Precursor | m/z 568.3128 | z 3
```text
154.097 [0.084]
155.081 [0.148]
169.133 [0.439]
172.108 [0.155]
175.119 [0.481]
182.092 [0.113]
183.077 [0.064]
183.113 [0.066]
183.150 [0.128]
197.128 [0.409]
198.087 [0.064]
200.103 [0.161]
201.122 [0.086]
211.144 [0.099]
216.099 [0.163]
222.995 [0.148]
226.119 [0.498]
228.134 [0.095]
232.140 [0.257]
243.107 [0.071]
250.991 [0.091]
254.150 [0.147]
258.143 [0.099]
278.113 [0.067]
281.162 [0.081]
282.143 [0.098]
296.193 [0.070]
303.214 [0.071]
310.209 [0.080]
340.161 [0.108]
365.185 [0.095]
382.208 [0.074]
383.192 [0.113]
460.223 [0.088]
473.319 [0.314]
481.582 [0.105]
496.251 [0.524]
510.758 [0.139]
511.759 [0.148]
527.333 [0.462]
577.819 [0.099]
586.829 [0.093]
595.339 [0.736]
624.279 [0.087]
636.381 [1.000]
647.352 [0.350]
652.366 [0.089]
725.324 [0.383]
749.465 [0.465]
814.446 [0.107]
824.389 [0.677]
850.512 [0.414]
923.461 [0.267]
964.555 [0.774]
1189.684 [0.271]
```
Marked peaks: {"a2+": 172.108, "y1+": 175.119, "b2-H2O+": 182.092, "b2-NH3+": 183.077, "internal-VT-H2O": 183.113, "internal-TN-H2O": 198.087, "b2+": 200.103, "internal-VT": 201.122, "internal-TN": 216.099, "internal-PQ": 226.119, "internal-QN": 243.107, "b3-H2O+": 281.162, "b3-NH3+": 282.143, "y2+": 303.214, "internal-NPQ": 340.161, "b4-H2O+": 382.208, "b4-NH3+": 383.192, "y4+": 473.319, "b5-H2O+": 496.251, "y10-NH3++": 586.829, "y10++": 595.339, "y5+": 636.381, "y11++": 652.366, "y6+": 749.465, "y7+": 850.512, "y8+": 964.555}
Top candidate: QAVTNPQNTLYAVKR, 99%
Mods: none
Formula: C74H123N23O23
Calculated mass: 1701.9162 Da
Precursor mass error: +0.2 ppm
Backbone bonds with an ion: 10 of 14
Protein: Chaperone protein DnaK (dnaK, Q9HV43)
Protein positions: 57-71
Neutral mass: 1701.917 Da

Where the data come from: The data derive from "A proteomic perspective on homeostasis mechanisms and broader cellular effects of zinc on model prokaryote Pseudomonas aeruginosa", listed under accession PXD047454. The origin of the sample is Pseudomonas aeruginosa PAO1. Recorded for this sample: material: cells; medium: M9 minimal medium; time: 16 h (mid-log phase). Protein digestion was performed with trypsin. Spectrometer: Q Exactive.